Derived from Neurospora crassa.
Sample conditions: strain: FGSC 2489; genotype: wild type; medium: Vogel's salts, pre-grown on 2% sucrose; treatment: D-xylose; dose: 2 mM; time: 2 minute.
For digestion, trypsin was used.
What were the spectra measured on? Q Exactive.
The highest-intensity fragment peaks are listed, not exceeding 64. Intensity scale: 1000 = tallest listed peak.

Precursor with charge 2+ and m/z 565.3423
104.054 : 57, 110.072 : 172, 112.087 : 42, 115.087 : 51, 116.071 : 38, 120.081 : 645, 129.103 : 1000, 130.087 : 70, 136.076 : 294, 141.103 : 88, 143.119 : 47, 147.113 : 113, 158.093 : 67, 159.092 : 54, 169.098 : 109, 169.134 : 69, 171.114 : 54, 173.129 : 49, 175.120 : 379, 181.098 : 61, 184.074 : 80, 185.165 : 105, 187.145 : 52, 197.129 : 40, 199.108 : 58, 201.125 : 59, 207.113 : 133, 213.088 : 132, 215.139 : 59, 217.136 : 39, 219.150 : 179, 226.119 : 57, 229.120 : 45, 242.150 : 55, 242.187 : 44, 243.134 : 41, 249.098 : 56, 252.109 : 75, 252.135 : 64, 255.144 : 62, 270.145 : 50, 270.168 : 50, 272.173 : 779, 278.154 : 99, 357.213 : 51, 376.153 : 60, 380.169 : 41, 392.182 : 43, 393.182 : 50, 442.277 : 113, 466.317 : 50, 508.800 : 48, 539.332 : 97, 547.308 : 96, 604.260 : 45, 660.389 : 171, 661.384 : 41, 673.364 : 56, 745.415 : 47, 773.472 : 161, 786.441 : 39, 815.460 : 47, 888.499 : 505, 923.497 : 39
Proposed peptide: IKDIIQMIR, 99%
Mods: none
Molecular formula: C50H92N14O13S
Calculated mass: 1128.6689 Da
Mass error: +1.0 ppm
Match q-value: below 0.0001
Organism: Neurospora crassa
Residues whose order the peaks leave open: Q6-I8
Peak labels: 104.05 (M immonium) | 112.09 (R-NH3 immonium) | 158.09 (y(1)-NH3) | 175.12 (y(1)) | 242.19 (b(2)) | 357.21 (b(3)) | 508.80 (y(8)²⁺) | 547.31 (y(4)) | 660.39 (y(5)) | 773.47 (y(6)) | 888.50 (y(7))